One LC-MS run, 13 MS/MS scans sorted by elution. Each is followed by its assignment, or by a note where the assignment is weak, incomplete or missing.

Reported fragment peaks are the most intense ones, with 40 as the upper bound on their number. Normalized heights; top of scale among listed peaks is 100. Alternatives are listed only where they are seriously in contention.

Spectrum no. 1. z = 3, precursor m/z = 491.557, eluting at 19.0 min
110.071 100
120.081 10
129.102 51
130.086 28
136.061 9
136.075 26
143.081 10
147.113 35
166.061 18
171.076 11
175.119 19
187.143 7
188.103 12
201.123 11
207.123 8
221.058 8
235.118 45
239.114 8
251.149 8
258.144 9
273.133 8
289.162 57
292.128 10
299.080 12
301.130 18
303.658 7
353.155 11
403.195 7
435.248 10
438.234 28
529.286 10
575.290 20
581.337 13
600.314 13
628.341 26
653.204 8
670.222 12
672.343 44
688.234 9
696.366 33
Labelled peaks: y(1) at 147.113; y(3) at 438.234; y(4) at 575.290; y(5) at 672.343; b(6) at 688.234; y(1)-H2O at 129.102; y(1)-NH3 at 130.086; y(2)-NH3 at 258.144; b(6)-H2O at 670.222; Imm-H at 110.071; Imm-Y at 136.075
Leading candidate: N[Deamidated]THC[Carbamidomethyl]SSLPHYQK [likely, 70%]

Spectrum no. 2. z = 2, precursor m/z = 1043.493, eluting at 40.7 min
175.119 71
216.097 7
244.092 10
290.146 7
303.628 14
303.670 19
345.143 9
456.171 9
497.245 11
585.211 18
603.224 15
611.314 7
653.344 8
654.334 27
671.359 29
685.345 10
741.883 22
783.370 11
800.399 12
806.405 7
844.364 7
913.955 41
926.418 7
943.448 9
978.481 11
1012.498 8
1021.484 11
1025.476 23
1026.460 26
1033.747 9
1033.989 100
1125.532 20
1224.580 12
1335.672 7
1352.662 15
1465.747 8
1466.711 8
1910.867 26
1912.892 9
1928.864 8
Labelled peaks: y(1) at 175.119; y(2) at 290.146; y(5) at 671.359; y(6) at 800.399; y(11)²⁺ at 685.345; y(12)²⁺ at 741.883; y(13)²⁺ at 806.405; y(15)²⁺ at 913.955; y(16)²⁺ at 978.481; b(5) at 603.224; b(7) at 844.364; b(8) at 943.448; b(16) at 1910.867; y(5)-H2O at 653.344; y(5)-NH3 at 654.334; y(6)-NH3 at 783.370; y(8)-NH3 at 1026.460; y(9)-NH3 at 1125.532; y(10)-NH3 at 1224.580; y(11)-NH3 at 1352.662; y(12)-NH3 at 1465.747; b(4)-H2O at 456.171; b(5)-H2O at 585.211; b(8)-NH3 at 926.418; b(9)-NH3 at 1025.476; precursor-H2O²⁺ at 1033.989; int TN at 216.097; int NE at 244.092; int PQRD at 497.245
Leading candidate: EETNEIQVVNEEPQRDR with an M+1 precursor [near certain, 99%]

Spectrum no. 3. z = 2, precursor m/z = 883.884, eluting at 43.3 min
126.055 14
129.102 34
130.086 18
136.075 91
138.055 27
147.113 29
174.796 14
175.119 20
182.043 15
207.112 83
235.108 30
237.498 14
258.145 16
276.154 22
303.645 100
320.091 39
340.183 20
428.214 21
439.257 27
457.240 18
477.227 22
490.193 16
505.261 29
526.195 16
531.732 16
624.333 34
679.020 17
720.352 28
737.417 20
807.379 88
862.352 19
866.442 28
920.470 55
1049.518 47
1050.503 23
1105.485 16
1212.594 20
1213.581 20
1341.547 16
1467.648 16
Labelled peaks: y(1) at 147.113; y(2) at 276.154; y(4) at 505.261; y(6) at 720.352; y(7) at 807.379; y(8) at 920.470; y(9) at 1049.518; b(2) at 235.108; y(1)-H2O at 129.102; y(1)-NH3 at 130.086; y(2)-H2O at 258.145; b(5)-CH4SO at 490.193; a(2) at 207.112; int GDM[Oxidation] at 320.091; Imm-Y at 136.075
Leading candidate: AYGDM[Oxidation]YELSTNTQEK with an M+1 precursor [near certain, 99%]

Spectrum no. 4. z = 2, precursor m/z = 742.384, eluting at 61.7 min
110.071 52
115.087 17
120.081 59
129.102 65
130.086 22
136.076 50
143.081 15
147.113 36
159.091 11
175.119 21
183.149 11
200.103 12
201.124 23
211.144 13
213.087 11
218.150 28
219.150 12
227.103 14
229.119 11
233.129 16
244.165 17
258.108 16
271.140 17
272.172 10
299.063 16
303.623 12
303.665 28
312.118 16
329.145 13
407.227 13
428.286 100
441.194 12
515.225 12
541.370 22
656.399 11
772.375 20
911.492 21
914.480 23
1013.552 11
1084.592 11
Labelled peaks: y(1) at 147.113; y(2) at 218.150; y(4) at 428.286; y(5) at 541.370; y(6) at 656.399; y(8) at 914.480; y(9) at 1013.552; y(10) at 1084.592; b(2) at 143.081; b(3) at 271.140; y(1)-H2O at 129.102; y(1)-NH3 at 130.086; y(2)-NH3 at 201.124; a(2) at 115.087; int AQE at 329.145
Leading candidate: AAQEAVEEDIPIAK [near certain, 99%]

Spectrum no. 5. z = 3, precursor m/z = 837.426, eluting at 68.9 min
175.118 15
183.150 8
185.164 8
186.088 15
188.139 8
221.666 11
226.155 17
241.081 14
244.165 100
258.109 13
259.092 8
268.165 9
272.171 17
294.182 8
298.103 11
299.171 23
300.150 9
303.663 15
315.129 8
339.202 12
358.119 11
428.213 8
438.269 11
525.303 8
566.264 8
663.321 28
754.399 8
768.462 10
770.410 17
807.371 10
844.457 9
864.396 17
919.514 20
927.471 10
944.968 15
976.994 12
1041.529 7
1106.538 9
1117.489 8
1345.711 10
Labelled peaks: y(2) at 244.165; y(8) at 768.462; y(18)²⁺ at 927.471; y(20)²⁺ at 1041.529; b(3) at 299.171; b(4) at 428.213; y(2)-H2O at 226.155; int PLG at 268.165; int GQE at 315.129; int PLGA at 339.202; int PLGAV at 438.269
Leading candidate: LGQEEVEEERGPAM[Oxidation]AVSPLGAVPK with an M+1 precursor [very likely, 90%]

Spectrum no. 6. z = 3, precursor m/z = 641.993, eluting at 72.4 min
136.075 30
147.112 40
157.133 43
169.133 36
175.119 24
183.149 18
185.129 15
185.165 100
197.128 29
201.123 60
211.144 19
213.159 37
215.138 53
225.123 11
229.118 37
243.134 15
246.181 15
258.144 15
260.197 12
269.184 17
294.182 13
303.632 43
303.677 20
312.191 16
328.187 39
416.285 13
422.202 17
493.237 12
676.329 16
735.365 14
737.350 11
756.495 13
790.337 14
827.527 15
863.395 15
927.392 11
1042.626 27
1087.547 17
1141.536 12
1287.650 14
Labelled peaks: y(1) at 147.112; y(6) at 790.337; y(7) at 927.392; y(9) at 1141.536; y(11)²⁺ at 676.329; b(2) at 213.159; b(3) at 328.187; y(2)-NH3 at 258.144; y(7)-CH4SO at 863.395; a(2) at 185.165; int PLT-H2O at 294.182; int PLT at 312.191
Leading candidate: VLDIMPLTLHAC[Carbamidomethyl]M[Oxidation]HQK with an M+1 precursor [very likely, 90%]

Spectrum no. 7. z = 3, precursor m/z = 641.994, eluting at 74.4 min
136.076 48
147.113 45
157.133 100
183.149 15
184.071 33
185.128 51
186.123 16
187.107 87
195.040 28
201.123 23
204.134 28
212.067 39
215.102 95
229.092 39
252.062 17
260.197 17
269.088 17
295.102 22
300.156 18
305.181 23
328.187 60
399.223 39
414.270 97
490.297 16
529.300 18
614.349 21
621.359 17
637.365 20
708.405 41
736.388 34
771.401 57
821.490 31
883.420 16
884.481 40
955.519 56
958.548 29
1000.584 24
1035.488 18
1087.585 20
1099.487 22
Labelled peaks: y(1) at 204.134; y(2) at 305.181; y(4) at 490.297; y(5) at 637.365; y(6) at 708.405; y(7) at 821.490; y(8) at 958.548; y(9) at 1087.585; b(2) at 229.092; y(1)-H2O at 186.123; y(1)-NH3 at 187.107; b(2)-NH3 at 212.067; b(3)-NH3 at 269.088; Imm-Y at 136.076
Leading candidate: NNGAGYFLEHLAFKGTK[Carbamidomethyl] [likely, 65%] or NNGAGYFLEHLAFK[Carbamidomethyl]GTK [long shot, 10%]

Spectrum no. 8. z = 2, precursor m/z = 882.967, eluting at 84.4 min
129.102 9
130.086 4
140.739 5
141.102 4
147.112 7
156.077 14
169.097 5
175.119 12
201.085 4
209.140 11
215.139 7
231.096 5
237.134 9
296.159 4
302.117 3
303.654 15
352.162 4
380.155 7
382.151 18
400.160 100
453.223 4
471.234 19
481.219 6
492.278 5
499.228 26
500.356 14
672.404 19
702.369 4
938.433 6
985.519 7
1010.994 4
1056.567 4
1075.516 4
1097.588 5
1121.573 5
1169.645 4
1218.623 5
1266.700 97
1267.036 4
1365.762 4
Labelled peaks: y(1) at 175.119; y(4) at 500.356; y(6) at 672.404; y(9) at 985.519; y(10) at 1056.567; y(11) at 1169.645; y(12) at 1266.700; y(13) at 1365.762; b(3) at 400.160; b(4) at 499.228; b(3)-H2O at 382.151; b(4)-H2O at 481.219; b(10)-H2O at 1075.516; a(4) at 471.234; int HV-CO at 209.140; int HV at 237.134; int DHV at 352.162
Leading candidate: FDHVPLATPN[Deamidated]GDVLIR [near certain, 98%]

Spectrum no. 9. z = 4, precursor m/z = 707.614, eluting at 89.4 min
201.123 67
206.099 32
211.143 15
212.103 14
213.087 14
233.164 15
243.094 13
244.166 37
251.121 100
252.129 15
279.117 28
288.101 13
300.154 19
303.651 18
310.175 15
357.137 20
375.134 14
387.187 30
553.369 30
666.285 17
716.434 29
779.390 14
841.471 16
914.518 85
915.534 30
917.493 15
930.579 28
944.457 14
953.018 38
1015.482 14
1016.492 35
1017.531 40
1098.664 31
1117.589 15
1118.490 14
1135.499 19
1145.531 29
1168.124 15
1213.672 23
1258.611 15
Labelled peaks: y(15)²⁺ at 917.493; y(16)²⁺ at 953.018; y(17)²⁺ at 1017.531; y(19)²⁺ at 1117.589; y(20)²⁺ at 1168.124; b(3)-H2O at 288.101; b(4)-H2O at 375.134
Leading candidate: SSMSVTSLEAELQAKIQESHPELRR with an M+1 precursor [toss-up, 60%]

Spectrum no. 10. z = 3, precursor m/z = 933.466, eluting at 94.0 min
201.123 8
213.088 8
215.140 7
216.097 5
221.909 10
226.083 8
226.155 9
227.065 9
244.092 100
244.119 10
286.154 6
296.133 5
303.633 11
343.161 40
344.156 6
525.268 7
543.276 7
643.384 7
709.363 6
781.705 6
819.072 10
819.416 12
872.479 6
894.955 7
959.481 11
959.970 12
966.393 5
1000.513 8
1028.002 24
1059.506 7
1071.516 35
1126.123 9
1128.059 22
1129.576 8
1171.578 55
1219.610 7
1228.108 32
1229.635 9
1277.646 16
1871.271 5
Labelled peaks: y(5) at 643.384; y(11)²⁺ at 709.363; y(14)²⁺ at 894.955; y(15)²⁺ at 959.481; y(16)²⁺ at 1028.002; y(17)²⁺ at 1071.516; y(18)²⁺ at 1128.059; y(19)²⁺ at 1171.578; y(20)²⁺ at 1228.108; y(21)²⁺ at 1277.646; b(2) at 244.092; b(3) at 343.161; b(5) at 543.276; y(2)-NH3 at 286.154; y(20)-NH3²⁺ at 1219.610; b(2)-H2O at 226.083; b(2)-NH3 at 227.065; b(5)-H2O at 525.268; a(2) at 216.097; int LS at 201.123
Leading candidate: DQVLSLSHEIEEC[Carbamidomethyl]RSELEVLQQR with an M+1 precursor [very likely, 90%]

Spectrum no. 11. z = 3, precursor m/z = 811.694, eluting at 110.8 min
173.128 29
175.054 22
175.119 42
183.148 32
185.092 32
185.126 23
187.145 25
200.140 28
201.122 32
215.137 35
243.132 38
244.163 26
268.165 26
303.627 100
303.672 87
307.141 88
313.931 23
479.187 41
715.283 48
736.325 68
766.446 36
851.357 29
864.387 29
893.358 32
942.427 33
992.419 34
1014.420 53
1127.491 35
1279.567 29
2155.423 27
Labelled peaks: y(2) at 307.141; y(4) at 479.187; y(7) at 736.325; y(8) at 851.357; y(9) at 1014.420; y(10) at 1127.491; b(7) at 893.358; b(8) at 992.419; a(2) at 200.140
Leading candidate: NLQTC[Carbamidomethyl]M[Oxidation]EVLEALYDGSLGDC[Carbamidomethyl]K with an M+1 precursor [very likely, 90%]

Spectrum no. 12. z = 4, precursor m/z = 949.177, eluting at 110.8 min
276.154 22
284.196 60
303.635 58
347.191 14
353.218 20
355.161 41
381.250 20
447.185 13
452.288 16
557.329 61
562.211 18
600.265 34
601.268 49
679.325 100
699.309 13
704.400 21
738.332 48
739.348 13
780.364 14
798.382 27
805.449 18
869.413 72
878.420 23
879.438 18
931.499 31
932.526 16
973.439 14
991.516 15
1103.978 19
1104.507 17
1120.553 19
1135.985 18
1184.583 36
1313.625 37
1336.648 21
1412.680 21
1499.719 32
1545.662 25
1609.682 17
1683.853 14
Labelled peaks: y(2) at 276.154; y(6) at 738.332; y(13) at 1609.682; b(6) at 699.309; b(7) at 798.382; b(8) at 869.413; b(12) at 1336.648; b(7)-H2O at 780.364; int PEQ at 355.161; int PYGE at 447.185; int PYGED at 562.211
Leading candidate: ELHGDFVAPEQLWPYGEDVPFHDDLM[Oxidation]PSYDEK with an M+2 precursor [toss-up, 60%]

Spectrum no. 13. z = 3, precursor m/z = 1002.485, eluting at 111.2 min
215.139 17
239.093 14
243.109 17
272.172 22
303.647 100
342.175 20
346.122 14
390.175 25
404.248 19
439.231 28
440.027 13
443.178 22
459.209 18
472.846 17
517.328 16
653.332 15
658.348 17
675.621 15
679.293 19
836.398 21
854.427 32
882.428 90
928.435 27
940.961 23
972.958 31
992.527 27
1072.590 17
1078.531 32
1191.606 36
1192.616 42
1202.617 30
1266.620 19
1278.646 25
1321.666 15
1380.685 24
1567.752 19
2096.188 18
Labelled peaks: y(2) at 272.172; y(5) at 653.332; y(8) at 928.435; y(11) at 1266.620; y(12) at 1380.685; y(17)²⁺ at 972.958; b(2) at 215.139; b(4) at 459.209; y(17)-CH4SO²⁺ at 940.961
Leading candidate: LTEDLFNQVPGIHC[Carbamidomethyl]NPLQGAM[Oxidation]YAFPR with an M+1 precursor [very likely, 85%]

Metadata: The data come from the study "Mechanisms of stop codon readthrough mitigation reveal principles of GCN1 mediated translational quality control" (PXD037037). Organisms in this study: Caenorhabditis elegans and Homo sapiens. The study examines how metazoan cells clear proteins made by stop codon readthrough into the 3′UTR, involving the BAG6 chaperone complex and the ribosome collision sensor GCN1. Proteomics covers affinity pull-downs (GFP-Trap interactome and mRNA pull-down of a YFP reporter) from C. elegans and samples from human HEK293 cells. The digesting enzyme was trypsin. Instrument: Q Exactive HF, HCD.